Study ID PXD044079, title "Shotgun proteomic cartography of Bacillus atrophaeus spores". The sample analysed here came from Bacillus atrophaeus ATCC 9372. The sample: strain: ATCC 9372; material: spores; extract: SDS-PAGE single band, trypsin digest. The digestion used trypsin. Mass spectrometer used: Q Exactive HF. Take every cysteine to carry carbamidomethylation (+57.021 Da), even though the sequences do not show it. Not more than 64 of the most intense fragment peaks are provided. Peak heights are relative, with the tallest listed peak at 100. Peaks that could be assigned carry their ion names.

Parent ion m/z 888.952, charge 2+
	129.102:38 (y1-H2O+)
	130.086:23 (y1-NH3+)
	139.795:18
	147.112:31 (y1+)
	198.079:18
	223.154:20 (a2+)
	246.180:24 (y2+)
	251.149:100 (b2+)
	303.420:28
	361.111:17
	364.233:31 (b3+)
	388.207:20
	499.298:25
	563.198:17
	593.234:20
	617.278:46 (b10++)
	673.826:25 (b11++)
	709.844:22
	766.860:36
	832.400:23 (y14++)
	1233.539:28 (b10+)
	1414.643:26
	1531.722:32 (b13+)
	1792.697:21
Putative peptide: LHIDHELMDELANVK (confidence 99%)
Calculated monoisotopic mass: 1775.8876 Da
Intensity explained: 61%
Source protein: Signal recognition particle protein (ffh, A0ABN3Z955)
Species: Bacillus atrophaeus